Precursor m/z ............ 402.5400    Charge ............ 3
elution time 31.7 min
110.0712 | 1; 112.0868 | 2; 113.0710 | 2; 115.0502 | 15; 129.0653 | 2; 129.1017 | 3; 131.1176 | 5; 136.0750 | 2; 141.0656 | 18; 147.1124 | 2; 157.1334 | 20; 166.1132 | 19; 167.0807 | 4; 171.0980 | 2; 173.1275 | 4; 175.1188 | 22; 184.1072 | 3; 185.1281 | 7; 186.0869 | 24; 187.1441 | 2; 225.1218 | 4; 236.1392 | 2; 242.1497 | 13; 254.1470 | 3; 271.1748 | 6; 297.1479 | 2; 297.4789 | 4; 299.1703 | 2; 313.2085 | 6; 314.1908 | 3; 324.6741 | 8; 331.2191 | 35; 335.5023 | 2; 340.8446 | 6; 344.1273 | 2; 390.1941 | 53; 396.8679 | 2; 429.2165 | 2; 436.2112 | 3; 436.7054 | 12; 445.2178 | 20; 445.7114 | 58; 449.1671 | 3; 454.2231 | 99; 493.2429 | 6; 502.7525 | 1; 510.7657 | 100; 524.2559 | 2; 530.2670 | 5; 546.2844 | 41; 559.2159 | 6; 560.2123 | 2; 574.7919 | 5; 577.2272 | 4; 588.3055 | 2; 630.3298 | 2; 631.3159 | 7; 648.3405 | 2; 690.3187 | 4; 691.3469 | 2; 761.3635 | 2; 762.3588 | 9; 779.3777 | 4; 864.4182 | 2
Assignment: GGALQMTTDRR (99%)
Modifications: none; Elemental formula: C47H84N18O17S; Protein: Lysine-specific demethylase 4B (KDM4B, O94953); Protein positions: 804-814; Neutral mass: 1204.598 Da
Marked peaks: 510.7657 = y_8(2+), 454.2231 = y_7(2+), 445.7114 = y_7-NH3(2+), 390.1941 = y_6(2+), 546.2844 = y_9(2+), 331.2191 = y_2, 186.0869 = b_3, 175.1188 = y_1, 157.1334 = int. AL-CO, 445.2178 = y_7-H2O(2+), 166.1132 = y_2(2+), 115.0502 = b_2, 242.1497 = int. LQ, 762.3588 = y_6-NH3, 324.6741 = y_5(2+), 185.1281 = int. AL, 631.3159 = y_5-NH3, 271.1748 = a_4, 340.8446 = y_8(3+), 313.2085 = y_2-H2O, 530.2670 = y_4-NH3, 574.7919 = y_10(2+), 779.3777 = y_6, 449.1671 = int. MTTD, 314.1908 = y_2-NH3, 129.0653 = int. GA, 648.3405 = y_5, 396.8679 = prec-NH3(3+), 761.3635 = y_6-H2O, 299.1703 = b_4, 112.0868 = imm(R-NH3), 429.2165 = y_3-NH3, 630.3298 = y_5-H2O

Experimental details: Sample organism: Homo sapiens. The peptides result from digestion with trypsin. The method of fragmentation was HCD.